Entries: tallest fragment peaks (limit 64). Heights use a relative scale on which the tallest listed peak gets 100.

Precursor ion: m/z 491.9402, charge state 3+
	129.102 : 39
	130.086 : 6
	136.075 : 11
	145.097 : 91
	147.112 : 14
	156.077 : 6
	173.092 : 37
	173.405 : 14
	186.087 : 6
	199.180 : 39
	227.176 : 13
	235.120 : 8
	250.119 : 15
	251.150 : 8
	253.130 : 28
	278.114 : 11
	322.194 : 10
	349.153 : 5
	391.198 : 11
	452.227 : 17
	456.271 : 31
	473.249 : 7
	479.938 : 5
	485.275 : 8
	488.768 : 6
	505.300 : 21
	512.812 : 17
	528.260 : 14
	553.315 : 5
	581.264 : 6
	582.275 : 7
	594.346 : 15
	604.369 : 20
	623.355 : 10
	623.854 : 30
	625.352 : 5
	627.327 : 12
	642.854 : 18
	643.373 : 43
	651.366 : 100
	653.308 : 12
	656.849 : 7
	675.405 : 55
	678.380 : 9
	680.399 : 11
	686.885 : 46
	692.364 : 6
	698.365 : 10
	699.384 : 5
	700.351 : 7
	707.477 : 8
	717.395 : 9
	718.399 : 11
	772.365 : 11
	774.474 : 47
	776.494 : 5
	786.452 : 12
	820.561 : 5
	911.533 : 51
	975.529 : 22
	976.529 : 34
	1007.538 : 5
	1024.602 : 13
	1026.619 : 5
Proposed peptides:
1) TANYLHVAVGSTIK - 99%
PTMs: none
Molecular formula: C66H108N18O20
Precursor mass error: +0.0 ppm
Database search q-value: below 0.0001
Protein's organism: Ferrimicrobium acidiphilum
Precursor neutral mass: 1472.799 Da
Fragment matches: 651.366: y12++, 145.097: a2, 675.405: y7, 911.533: y9, 774.474: y8, 686.885: y13++, 129.102: y1-H2O, 173.092: b2, 456.271: y9++, 505.300: y5, 604.369: y6, 642.854: y12-NH3++, 512.812: y10++, 250.119: int(NY-CO), 594.346: y11++, 528.260: int(NYLH), 147.112: y1, 278.114: int(NY), 136.075: immonium Y, 391.198: int(NYL), 251.150: int(LH), 186.087: int(AN), 130.086: y1-NH3, 349.153: int(ANY)

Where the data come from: The sample was obtained from Ferrimicrobium acidiphilum DSM 19497. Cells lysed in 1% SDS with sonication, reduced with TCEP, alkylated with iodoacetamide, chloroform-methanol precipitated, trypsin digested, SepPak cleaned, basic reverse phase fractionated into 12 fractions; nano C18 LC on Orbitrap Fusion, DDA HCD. Recorded for this sample: strain: DSM 19497; material: cells. The enzyme used for digestion was trypsin. These are HCD spectra acquired on Orbitrap Fusion.